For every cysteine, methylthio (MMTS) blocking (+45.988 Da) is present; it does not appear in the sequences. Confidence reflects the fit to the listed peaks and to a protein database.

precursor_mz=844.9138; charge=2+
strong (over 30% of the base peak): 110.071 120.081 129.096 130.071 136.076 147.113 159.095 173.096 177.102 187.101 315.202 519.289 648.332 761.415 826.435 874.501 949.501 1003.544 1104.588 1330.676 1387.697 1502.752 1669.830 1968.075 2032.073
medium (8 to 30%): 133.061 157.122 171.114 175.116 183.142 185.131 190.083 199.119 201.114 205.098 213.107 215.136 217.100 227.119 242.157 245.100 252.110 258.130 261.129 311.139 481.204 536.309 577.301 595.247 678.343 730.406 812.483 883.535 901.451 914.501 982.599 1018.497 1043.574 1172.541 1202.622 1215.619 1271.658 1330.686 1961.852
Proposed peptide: WDGPETELIESAVSR
Conf.: 99%
Modified residues: none
Formula: C73H113N19O27
Calculated mass: 1687.8053 Da
Mass error: +4.6 ppm
Explained intensity: 23%
Bond coverage: 8 of 14
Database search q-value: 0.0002
Measured neutral mass: 1687.813 Da
Order taken from the database: W1-D2, P4-E5, S11-R15
Peak identities: 1104.588 [y_10+]; 874.501 [y_8+]; 761.415 [y_7+]; 648.332 [y_6+]; 1003.544 [y_9+]; 1387.697 [y_13+]; 519.289 [y_5+]; 1330.686 [y_12+]; 1215.619 [y_11-H2O+]

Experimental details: Organism: Acipenser baerii. Conditions of this sample: material: seminal plasma; treatment: LH-RH injection. Digestion protease: trypsin. MS/MS acquired on Orbitrap Exploris 480.